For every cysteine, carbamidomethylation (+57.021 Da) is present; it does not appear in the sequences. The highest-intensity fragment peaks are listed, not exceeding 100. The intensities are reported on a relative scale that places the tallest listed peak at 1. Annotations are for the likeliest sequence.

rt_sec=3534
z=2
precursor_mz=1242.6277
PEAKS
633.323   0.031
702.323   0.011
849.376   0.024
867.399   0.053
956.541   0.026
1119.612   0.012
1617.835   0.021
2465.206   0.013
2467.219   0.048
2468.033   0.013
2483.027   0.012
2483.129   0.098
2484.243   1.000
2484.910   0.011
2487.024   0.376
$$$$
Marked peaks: 2484.24 is precursor, 867.40 is b8, 633.32 is y7, 956.54 is y10, 849.38 is b8-H2O, 1617.84 is y16, 1119.61 is y11, 702.32 is b7-H2O
First choice: NGTATFQFPSQSVYPLLGLDGSGK
Match confidence: possible
Precursor neutral mass: 2483.241 Da

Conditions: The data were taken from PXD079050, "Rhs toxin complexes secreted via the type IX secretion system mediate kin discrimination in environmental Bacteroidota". This one is from Chryseobacterium nematophagum. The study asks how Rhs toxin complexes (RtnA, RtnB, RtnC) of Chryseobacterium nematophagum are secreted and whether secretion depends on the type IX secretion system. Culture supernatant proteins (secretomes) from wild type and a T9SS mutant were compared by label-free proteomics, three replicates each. Recorded for this sample: material: culture supernatant (secreted proteins); time: overnight culture; extract: TCA precipitation. Peptides were generated by digestion with trypsin. The mass spectrometer was timsTOF HT.